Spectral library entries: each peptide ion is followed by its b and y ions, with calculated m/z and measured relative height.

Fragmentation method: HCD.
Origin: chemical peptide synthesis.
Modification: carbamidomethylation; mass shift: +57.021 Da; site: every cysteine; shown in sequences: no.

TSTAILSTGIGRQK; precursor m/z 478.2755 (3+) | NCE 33
147.113 10 y1
189.087 30 b2
275.171 3 y2
290.135 1 b3
301.193 3 y5²⁺
329.703 8 y6²⁺
361.172 5 b4
380.227 15 y7²⁺
423.743 32 y8²⁺
431.272 2 y3
474.256 2 b5
480.285 59 y9²⁺
488.294 50 y4
536.827 37 y10²⁺
572.346 35 y11²⁺
601.378 13 y5
622.870 30 y12²⁺
658.399 48 y6
666.386 10 y13²⁺
759.447 42 y7
832.441 26 b9
846.479 100 y8
959.563 47 y9
1072.647 5 y10

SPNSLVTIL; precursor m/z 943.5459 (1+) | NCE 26
299.135 10 b3
346.234 3 y3
386.167 15 b4
499.251 56 b5
598.320 100 b6
699.367 50 b7
812.451 35 b8

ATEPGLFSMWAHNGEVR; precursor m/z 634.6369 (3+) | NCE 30
173.092 19 b2
175.119 11 y1
274.187 29 y2
356.180 9 y6²⁺
391.699 3 y7²⁺
460.251 11 y4
484.738 13 y8²⁺
550.259 11 y9²⁺
574.294 24 y5
593.775 40 y10²⁺
667.309 50 y11²⁺
711.353 41 y6
723.851 11 y12²⁺
752.362 36 y13²⁺
782.390 46 y7
800.888 100 y14²⁺
865.409 5 y15²⁺
968.470 39 y8
1099.510 13 y9
1186.542 19 y10
1333.611 9 y11

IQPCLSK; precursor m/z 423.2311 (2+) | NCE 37
147.113 30 y1
234.145 49 y2
242.150 20 b2
302.660 6 y5²⁺
347.229 46 y3
507.260 45 y4
604.312 100 y5
732.371 2 y6

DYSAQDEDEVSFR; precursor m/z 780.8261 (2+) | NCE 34
175.119 34 y1
279.098 81 b2
322.187 17 y2
366.130 41 b3
409.219 78 y3
437.167 6 b4
508.288 44 y4
562.746 4 y9²⁺
565.225 2 b5
637.330 56 y5
680.252 1 b6
752.357 48 y6
881.400 54 y7
996.427 100 y8
1124.485 51 y9
1195.523 37 y10
1282.555 33 y11

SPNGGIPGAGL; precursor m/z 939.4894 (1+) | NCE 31
189.123 2 y2
260.160 3 y3
317.182 3 y4
356.156 2 b4
413.178 19 b5
414.235 100 y5
526.262 20 b6
527.319 6 y6
751.373 5 b9

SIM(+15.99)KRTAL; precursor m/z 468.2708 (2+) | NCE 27
201.123 48 b2
368.213 86 y6²⁺
402.723 31 b7²⁺
424.755 34 y7²⁺
460.288 21 y4
588.383 38 y5
735.418 100 y6

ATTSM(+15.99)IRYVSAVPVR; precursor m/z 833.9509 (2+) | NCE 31
173.092 4 b2
175.119 100 y1
371.240 67 y3
470.309 10 y4
523.809 5 y9²⁺
541.346 13 y5
580.351 18 y10²⁺
628.378 32 y6
727.446 24 y7
890.509 35 y8
1197.593 13 b11
1296.662 30 b12
1492.783 16 b14

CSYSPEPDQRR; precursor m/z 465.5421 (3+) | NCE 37
175.119 72 y1
230.143 76 y3²⁺
248.070 19 b2
336.183 89 y5²⁺
400.704 6 y6²⁺
449.230 100 y7²⁺
459.279 25 y3
492.746 81 y8²⁺
574.278 47 y9²⁺
617.794 39 y10²⁺
671.358 18 y5

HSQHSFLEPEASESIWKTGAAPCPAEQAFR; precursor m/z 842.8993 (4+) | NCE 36
175.119 13 y1
225.098 4 b2
245.611 8 b4²⁺
289.128 19 b5²⁺
322.187 2 y2
353.157 10 b3
362.662 18 b6²⁺
393.224 3 y3
409.711 12 y7²⁺
419.204 13 b7²⁺
483.725 15 b8²⁺
489.727 2 y8²⁺
490.216 10 b4
521.283 13 y4
532.251 3 b9²⁺
538.253 9 y9²⁺
577.248 8 b5
596.773 3 b10²⁺
632.291 3 b11²⁺
650.326 15 y5
721.363 14 y6
724.316 15 b6
818.416 100 y7
837.400 14 b7
966.443 39 b8
978.446 9 y8
1075.499 56 y9
1076.508 29 b19²⁺
1146.536 11 y10
1147.545 10 b21²⁺
1192.538 3 b10
1217.573 8 y11
1274.595 15 y12
1375.642 23 y13
1503.737 4 y14
1689.817 3 y15

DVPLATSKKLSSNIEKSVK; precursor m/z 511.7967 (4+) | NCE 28
147.113 9 y1
215.103 10 b2
312.155 1 b3
454.277 2 y12³⁺
496.275 5 y9²⁺
496.277 5 b5
540.649 3 y15³⁺
552.817 2 y10²⁺
578.344 7 y16³⁺
610.695 100 y17³⁺
614.351 2 b12²⁺
616.864 2 y11²⁺
774.951 3 y14²⁺
810.470 8 y15²⁺
867.012 2 y16²⁺

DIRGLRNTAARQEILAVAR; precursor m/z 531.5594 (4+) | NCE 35
175.119 54 y1
208.634 1 y4²⁺
246.156 10 y2
265.176 5 y5²⁺
345.224 24 y3
356.217 20 b6²⁺
385.219 4 b3
408.902 24 b11³⁺
413.238 8 b7²⁺
416.262 59 y4
450.269 2 y8²⁺
451.588 4 b12³⁺
463.762 2 b8²⁺
494.603 33 b13³⁺
523.638 5 y14³⁺
528.320 11 y9²⁺
529.346 72 y5
534.799 9 b10²⁺
555.325 21 b5
561.332 7 y15³⁺
563.838 18 y10²⁺
569.992 15 b15³⁺
580.339 48 y16³⁺
593.671 43 b16³⁺
599.357 20 y11²⁺
612.850 7 b11²⁺
626.694 100 b17³⁺
632.373 2 y17³⁺
642.430 21 y6
649.881 19 y12²⁺
650.373 34 b18³⁺
706.902 17 y13²⁺
771.472 5 y7
890.003 5 b16²⁺
899.531 5 y8

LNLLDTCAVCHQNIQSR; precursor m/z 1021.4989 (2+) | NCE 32
175.119 11 y1
228.134 100 b2
262.151 14 y2
341.218 63 b3
390.210 26 y3
454.302 5 b4
503.294 10 y4
521.746 2 y8²⁺
569.329 6 b5
571.280 2 y9²⁺
606.799 4 y10²⁺
617.337 25 y5
670.377 4 b6
686.814 7 y11²⁺
737.338 35 y12²⁺
745.395 30 y6
770.356 1 b13²⁺
794.851 14 y13²⁺
830.408 2 b7
851.393 19 y14²⁺
882.454 38 y7
901.445 4 b8
907.935 22 y15²⁺
964.957 7 y16²⁺
1000.513 3 b9
1042.485 73 y8
1141.553 30 y9
1212.590 26 y10
1297.603 4 b11
1372.621 23 y11
1425.661 5 b12
1473.669 22 y12
1588.695 36 y13
1652.788 3 b14
1701.780 9 y14
1780.847 2 b15
1814.864 1 y15

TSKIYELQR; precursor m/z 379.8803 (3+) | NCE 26
152.092 1 y2²⁺
159.095 1 b3²⁺
175.119 21 y1
189.087 8 b2
208.634 11 y3²⁺
297.168 1 b5²⁺
303.178 73 y2
317.182 6 b3
354.687 2 y5²⁺
361.690 6 b6²⁺
411.229 1 y6²⁺
416.262 100 y3
430.266 14 b4
475.277 26 y7²⁺
482.261 1 b8²⁺
518.793 64 y8²⁺
545.304 45 y4
593.329 10 b5
708.367 40 y5
722.372 12 b6
821.452 31 y6
835.456 1 b7